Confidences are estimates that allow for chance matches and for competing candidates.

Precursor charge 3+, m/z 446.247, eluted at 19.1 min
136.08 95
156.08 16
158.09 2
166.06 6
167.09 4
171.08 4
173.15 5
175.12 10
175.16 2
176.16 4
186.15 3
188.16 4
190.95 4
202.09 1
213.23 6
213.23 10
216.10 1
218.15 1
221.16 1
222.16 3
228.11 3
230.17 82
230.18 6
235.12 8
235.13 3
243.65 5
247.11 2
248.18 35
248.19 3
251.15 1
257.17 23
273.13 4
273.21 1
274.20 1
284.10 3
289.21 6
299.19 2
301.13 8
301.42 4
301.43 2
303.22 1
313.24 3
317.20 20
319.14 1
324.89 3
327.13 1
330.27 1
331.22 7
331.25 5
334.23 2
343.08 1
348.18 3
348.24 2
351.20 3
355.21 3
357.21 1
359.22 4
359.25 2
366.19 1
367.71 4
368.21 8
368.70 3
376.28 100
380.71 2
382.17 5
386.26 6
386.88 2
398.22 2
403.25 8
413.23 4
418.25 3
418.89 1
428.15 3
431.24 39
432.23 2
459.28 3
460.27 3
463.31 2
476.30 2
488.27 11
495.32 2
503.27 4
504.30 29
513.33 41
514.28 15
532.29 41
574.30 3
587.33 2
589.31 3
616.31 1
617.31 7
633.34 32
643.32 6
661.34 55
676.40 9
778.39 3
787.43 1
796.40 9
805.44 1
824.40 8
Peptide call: [TMT6plex]-SNTEYHK[TMT6plex]
Est. probability: 0.99
Modifications: a TMT 6/10/11-plex tag on the N-terminus and a TMT 6/10/11-plex tag on K7 | Calculated mass: 1335.7189 Da | Backbone bonds with an ion: 6 of 6 | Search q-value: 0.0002 | Protein: E3 ubiquitin-protein ligase HUWE1 (Huwe1, Q7TMY8) | Protein positions: 4267-4273 | Organism: Mus musculus | Precursor neutral mass: 1335.719 Da
Fragment matches:
y1 +K[TMT6plex]	376.28
y2 +H	513.33
y2²⁺	257.17
y3 +Y	676.40
y4 +E	805.44
b1 +[TMT6plex]-S	317.20
b2 +N	431.24
b3 +T	532.29
b4 +E	661.34
b5 +Y	824.40
y1-NH3	359.25
y2-H2O	495.32
y4-H2O	787.43
b2-H2O	413.23
b3-H2O	514.28
b4-H2O	643.32
a1	289.21
a2	403.25
a3	504.30
a4	633.34
a5	796.40
NT internal	216.10
YH-CO internal	273.13
YH internal	301.13
imm. Y	136.08
tag ion	230.17

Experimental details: The sample is from Mus musculus. Recorded for this sample: run type: fraction series; material: hippocampus; time: 12 months of age; extract: RIPA-insoluble fraction (8 M urea, 2% SDS); tmt mix: wild type and N40K transgenic; fraction: 36. Digest: trypsin. Instrument = Q Exactive HF; fragmentation = HCD.